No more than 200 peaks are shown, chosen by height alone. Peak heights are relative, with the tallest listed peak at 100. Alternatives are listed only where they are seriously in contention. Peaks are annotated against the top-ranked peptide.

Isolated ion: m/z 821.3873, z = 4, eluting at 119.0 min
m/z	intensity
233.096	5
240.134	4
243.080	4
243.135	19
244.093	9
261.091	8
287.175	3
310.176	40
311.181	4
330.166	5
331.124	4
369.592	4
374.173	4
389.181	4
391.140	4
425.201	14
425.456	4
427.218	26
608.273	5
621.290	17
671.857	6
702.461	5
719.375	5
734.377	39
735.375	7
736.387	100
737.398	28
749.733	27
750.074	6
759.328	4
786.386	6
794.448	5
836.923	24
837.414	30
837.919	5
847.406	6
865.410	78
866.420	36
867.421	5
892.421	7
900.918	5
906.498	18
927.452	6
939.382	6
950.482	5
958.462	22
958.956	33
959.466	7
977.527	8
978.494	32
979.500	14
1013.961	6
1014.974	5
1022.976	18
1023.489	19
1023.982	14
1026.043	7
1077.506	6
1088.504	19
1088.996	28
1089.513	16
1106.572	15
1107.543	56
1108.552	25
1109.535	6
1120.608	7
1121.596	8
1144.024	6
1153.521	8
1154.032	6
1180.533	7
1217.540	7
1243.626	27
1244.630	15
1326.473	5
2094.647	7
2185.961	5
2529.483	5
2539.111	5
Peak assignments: 310.176 (y2), 425.201 (y3), 736.387 (y6), 906.498 (y8), 977.527 (y9), 1106.572 (y10), 1243.626 (y11), 671.857 (y12++), 786.386 (y14++), 836.923 (y15++), 958.462 (y17++), 1022.976 (y18++), 1088.504 (y19++), 621.290 (b5), 734.377 (b6), 865.410 (b7), 978.494 (b8), 1107.543 (b9), 1088.996 (b18++), 1153.521 (b19++), 1217.540 (b21++), 719.375 (y6-NH3), 892.421 (y16-NH3++), 1013.961 (y18-H2O++), 1144.024 (y20-H2O++), 240.134 (b2-H2O), 847.406 (b7-H2O), 1180.533 (b20-NH3++), 837.414 (a7), 233.096 (int(EM-CO)), 243.080 (int(EM-H2O)), 243.135 (int(IE)), 244.093 (int(DQ)), 261.091 (int(EM)), 330.166 (int(TDL)), 331.124 (int(TND)), 374.173 (int(MIE)), 427.218 (int(PTLD)), 311.181 (y2 iso1), 735.375 (b6 iso1), 866.420 (b7 iso1), 867.421 (b7 iso2), 958.956 (y17++ iso1), 959.466 (y17++ iso2), 979.500 (b8 iso1), 1108.552 (b9 iso1), 1154.032 (b19++ iso1), 1244.630 (y11 iso1)
Call: KEFTDLMIEMEDQTNDVHEAGIPTLDYK
Certainty: very strong
Formula: C142H220N34O51S2
Precursor error: +2.8 ppm
Share of listed intensity explained: 79%
Measured neutral mass: 3281.520 Da
Order not fixed by the main ion series: K1-D5, D12-Q13, N15-D16, P23-L25, Y27-K28

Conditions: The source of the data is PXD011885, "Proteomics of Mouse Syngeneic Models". Sample: Mus musculus. Recorded for this sample: strain: LLCsr; tumor type: lung cancer; extract: membrane-enriched fraction. The proteins underwent trypsin digestion. The spectra come from Q Exactive, and fragmentation was by HCD.